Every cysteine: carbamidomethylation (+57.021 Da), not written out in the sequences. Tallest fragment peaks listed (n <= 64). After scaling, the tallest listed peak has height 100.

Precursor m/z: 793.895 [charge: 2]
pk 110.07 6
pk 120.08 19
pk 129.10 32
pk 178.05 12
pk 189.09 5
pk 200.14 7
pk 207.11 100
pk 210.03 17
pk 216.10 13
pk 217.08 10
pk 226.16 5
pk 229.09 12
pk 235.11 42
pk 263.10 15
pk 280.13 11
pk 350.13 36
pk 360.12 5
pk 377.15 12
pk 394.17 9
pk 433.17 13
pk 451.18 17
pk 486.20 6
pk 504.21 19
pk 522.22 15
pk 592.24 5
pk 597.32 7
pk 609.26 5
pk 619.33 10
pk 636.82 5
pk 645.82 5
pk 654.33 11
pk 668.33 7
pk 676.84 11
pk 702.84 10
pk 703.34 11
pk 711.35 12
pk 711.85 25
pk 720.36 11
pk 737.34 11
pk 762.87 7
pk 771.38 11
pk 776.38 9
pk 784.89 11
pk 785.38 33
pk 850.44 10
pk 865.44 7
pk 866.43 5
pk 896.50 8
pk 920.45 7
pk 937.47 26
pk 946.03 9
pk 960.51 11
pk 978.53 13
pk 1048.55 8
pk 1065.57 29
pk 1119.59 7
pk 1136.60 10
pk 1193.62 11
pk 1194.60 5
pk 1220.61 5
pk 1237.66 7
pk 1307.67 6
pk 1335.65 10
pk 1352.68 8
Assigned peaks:
| m/z | ion |
|---|---|
| 280.13 | y_2 +NF |
| 394.17 | y_3 +N |
| 609.26 | y_5 +SQ |
| 850.44 | y_7 +KL |
| 937.47 | y_8 +S |
| 1136.60 | y_10 +AK |
| 1237.66 | y_11 +T |
| 619.33 | y_11++ |
| 1352.68 | y_12 +D |
| 676.84 | y_12++ |
| 235.11 | b_2 +SF |
| 350.13 | b_3 +D |
| 451.18 | b_4 +T |
| 522.22 | b_5 +A |
| 737.34 | b_7 +KS |
| 865.44 | b_8 +K |
| 978.53 | b_9 +L |
| 1065.57 | b_10 +S |
| 1193.62 | b_11 +Q |
| 597.32 | b_11++ |
| 1307.67 | b_12 +N |
| 654.33 | b_12++ |
| 711.35 | b_13++ +N |
| 263.10 | y_2-NH3 |
| 377.15 | y_3-NH3 |
| 592.24 | y_5-NH3 |
| 920.45 | y_8-NH3 |
| 1119.59 | y_10-NH3 |
| 1335.65 | y_12-NH3 |
| 668.33 | y_12-NH3++ |
| 433.17 | b_4-H2O |
| 504.21 | b_5-H2O |
| 960.51 | b_9-H2O |
| 645.82 | b_12-NH3++ |
| 702.84 | b_13-NH3++ |
| 207.11 | a_2 |
| 784.89 | parent-H2O++ |
| 785.38 | parent-NH3++ |
| 189.09 | internal DT-CO |
| 200.14 | internal AK |
| 216.10 | internal SQ |
| 217.08 | internal DT |
| 229.09 | internal NN |
| 120.08 | Imm-F |
| 703.34 | b_13-NH3++ 13C |
Call: SFDTAKSKLSQNNF (firm, 99%)
Modifications: none
Molecular formula: C69H107N19O24
Matched intensity: 78%
Source protein: Non-selective voltage-gated ion channel VDAC3 (VDAC3, Q9Y277)
Neutral mass: 1585.775 Da
Peptide ends: one end was not made by the enzyme
Residues the ladder does not order: S1-F2

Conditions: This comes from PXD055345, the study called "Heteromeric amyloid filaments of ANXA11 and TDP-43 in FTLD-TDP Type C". Sample origin: Homo sapiens. Sample conditions: material: prefrontal cortex, sarkosyl-insoluble filament extract; clinical group: FTLD-TDP type C; extract: sarkosyl-insoluble, chymotrypsin digest; fraction: 3. The proteins underwent chymotrypsin digestion. How were the spectra acquired? On Q Exactive Plus, using HCD.